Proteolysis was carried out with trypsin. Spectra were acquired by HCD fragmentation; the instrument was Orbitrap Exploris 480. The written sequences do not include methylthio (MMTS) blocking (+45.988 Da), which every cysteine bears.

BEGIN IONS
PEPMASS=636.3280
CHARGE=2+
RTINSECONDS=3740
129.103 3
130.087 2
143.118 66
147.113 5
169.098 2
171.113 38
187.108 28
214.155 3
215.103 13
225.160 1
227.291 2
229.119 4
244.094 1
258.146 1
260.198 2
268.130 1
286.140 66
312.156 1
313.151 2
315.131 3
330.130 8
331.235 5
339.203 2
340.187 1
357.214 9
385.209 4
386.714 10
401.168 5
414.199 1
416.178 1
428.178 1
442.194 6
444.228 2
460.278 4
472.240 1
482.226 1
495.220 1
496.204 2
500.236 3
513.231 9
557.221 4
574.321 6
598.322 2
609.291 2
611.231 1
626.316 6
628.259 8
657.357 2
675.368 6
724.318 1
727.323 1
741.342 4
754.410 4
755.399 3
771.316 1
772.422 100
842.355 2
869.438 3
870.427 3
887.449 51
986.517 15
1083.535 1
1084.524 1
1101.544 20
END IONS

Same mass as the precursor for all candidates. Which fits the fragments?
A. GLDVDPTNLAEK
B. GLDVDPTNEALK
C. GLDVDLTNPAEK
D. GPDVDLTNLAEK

B: GLDVDPTNEALK. b and y ions matched to peaks: 14 for A, 16 for B, 11 for C and 4 for D.

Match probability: 99%
Assignments: 772.422: y7 | 143.118: a2 | 286.140: b3 | 887.449: y8 | 171.113: b2 | 187.108: int DV-CO | 1101.544: y10 | 986.517: y9 | 215.103: int DV | 386.714: y7^2+ | 513.231: int PTNEA | 357.214: a4 | 330.130: int DVD | 675.368: y6 | 442.194: int PTNE | 626.316: int PTNEAL | 574.321: y5 | 331.235: y3 | 147.113: y1 | 229.119: int LD | 754.410: y7-H2O | 460.278: y4 | 385.209: b4 | 870.427: y8-NH3 | 315.131: int NEA | 500.236: b5 | 755.399: y7-NH3 | 129.103: y1-H2O | 869.438: y8-H2O | 260.198: y2 | 130.087: y1-NH3 | 313.151: int PTN | 444.228: y8^2+ | 657.357: y6-H2O | 428.178: int DPTN | 482.226: b5-H2O | 244.094: int NE | 416.178: int TNEA | 1084.524: y10-NH3 | 268.130: b3-H2O | 472.240: a5 | 258.146: a3 | 312.156: int VDP | 1083.535: y10-H2O